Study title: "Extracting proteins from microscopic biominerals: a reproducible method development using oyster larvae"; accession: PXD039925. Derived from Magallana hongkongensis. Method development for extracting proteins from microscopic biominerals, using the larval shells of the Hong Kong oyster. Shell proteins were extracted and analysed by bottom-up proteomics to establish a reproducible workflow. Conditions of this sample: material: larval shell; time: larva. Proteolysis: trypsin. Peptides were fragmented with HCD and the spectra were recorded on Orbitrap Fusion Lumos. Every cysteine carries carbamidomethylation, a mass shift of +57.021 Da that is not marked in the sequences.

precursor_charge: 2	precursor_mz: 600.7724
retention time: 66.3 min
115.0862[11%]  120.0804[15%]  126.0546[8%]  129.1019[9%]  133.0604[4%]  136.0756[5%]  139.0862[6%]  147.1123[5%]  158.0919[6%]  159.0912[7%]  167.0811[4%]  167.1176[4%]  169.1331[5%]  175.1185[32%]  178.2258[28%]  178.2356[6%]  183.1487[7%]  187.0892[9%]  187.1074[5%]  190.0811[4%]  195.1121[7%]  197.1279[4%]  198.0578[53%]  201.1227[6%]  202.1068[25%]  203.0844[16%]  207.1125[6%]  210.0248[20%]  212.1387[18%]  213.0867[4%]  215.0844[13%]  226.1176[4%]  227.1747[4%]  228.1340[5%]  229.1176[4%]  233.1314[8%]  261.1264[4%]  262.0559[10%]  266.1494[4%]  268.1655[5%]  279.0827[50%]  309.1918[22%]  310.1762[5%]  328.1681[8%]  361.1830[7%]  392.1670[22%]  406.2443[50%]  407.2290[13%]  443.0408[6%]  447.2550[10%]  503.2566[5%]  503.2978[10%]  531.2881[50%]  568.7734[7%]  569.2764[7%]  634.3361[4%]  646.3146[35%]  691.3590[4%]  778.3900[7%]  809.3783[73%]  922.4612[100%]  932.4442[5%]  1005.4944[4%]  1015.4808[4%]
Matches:
- MM(ox)LYDGLADR (0.80)
- M(ox)MLYDGLADR (0.20)
Protein: Uncharacterized protein (A0A8W8KXV6) | Measured neutral mass: 1199.530 Da
Fragment matches for the first candidate: Y immonium at 136.0756, y(1)-NH3 at 158.0919, y(1) at 175.1185, b(2)-CH4SO at 215.0844, int M(ox)L-CO at 233.1314, int M(ox)L at 261.1264, y(5) 2+ at 266.1494, b(2) at 279.0827, b(3)-CH4SO at 328.1681, y(3) at 361.1830, b(3) at 392.1670, y(5) at 531.2881, precursor-CH4SO 2+ at 568.7734, precursor-CH4SO 2+ M+1 at 569.2764, y(6) at 646.3146, y(7) at 809.3783, y(8) at 922.4612, y(9)-CH4SO at 1005.4944